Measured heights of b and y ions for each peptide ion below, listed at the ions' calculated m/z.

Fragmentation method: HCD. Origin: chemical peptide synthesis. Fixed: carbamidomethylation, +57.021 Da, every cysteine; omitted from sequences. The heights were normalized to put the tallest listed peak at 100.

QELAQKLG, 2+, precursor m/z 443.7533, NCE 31
189.123(29) = y2,
258.108(38) = b2,
317.218(100) = y3,
371.193(10) = b3,
445.277(35) = y4,
516.314(61) = y5,
629.398(31) = y6

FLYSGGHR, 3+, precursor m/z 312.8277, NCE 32
156.593(3) = y2(2+),
175.119(32) = y1,
185.103(3) = y3(2+),
213.614(6) = y4(2+),
257.130(4) = y5(2+),
261.160(2) = b2,
312.178(7) = y2,
369.199(6) = y3,
426.221(36) = y4,
513.253(100) = y5,
676.316(16) = y6

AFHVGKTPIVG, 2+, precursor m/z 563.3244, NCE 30
175.108(41) = y2,
219.113(6) = b2,
356.172(90) = b3,
385.245(30) = y4,
419.732(35) = b8(2+),
454.272(100) = y9(2+),
455.240(27) = b4,
476.274(42) = b9(2+),
486.292(5) = y5,
525.808(30) = b10(2+),
527.806(9) = y10(2+),
640.357(12) = b6,
671.409(42) = y7,
741.404(20) = b7,
770.477(28) = y8,
838.457(4) = b8,
907.536(8) = y9,
951.541(22) = b9

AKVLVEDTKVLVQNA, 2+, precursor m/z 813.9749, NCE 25
200.139(82) = b2,
204.098(27) = y2,
299.208(55) = b3,
332.156(73) = y3,
412.292(55) = b4,
431.225(45) = y4,
511.360(64) = b5,
640.403(27) = b6,
643.377(18) = y6,
712.430(64) = b13(2+),
755.430(27) = b7,
769.451(55) = b14(2+),
987.547(27) = y9,
1083.641(27) = b10,
1116.589(64) = y10,
1196.725(45) = b11,
1215.658(55) = y11,
1295.793(100) = b12,
1328.742(36) = y12

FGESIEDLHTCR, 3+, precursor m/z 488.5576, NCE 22
175.119(3) = y1,
205.097(26) = b2,
287.132(2) = y4(2+),
334.140(11) = b3,
343.674(15) = y5(2+),
401.187(4) = y6(2+),
421.172(3) = b4,
436.197(6) = y3,
465.709(19) = y7(2+),
522.251(17) = y8(2+),
565.767(58) = y9(2+),
573.256(5) = y4,
630.288(54) = y10(2+),
658.799(100) = y11(2+),
686.340(1) = y5,
778.325(3) = b7,
801.367(3) = y6,
930.410(4) = y7

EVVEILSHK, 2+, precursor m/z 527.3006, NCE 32
147.113(7) = y1,
229.118(83) = b2,
284.172(23) = y2,
299.190(2) = y5(2+),
328.187(7) = b3,
363.711(6) = y6(2+),
371.204(38) = y3,
413.245(33) = y7(2+),
457.229(6) = b4,
462.779(2) = y8(2+),
484.288(50) = y4,
597.372(59) = y5,
726.414(88) = y6,
825.483(100) = y7,
924.551(2) = y8

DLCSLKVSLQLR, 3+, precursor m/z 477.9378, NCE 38
175.119(25) = y1,
229.118(15) = b2,
288.203(13) = y2,
389.149(5) = b3,
416.262(24) = y3,
422.274(15) = y7(2+),
478.816(4) = y8(2+),
522.332(5) = y9(2+),
529.346(22) = y4,
602.348(18) = y10(2+),
616.378(100) = y5,
715.446(96) = y6,
843.541(42) = y7,
956.625(11) = y8,
1043.657(4) = y9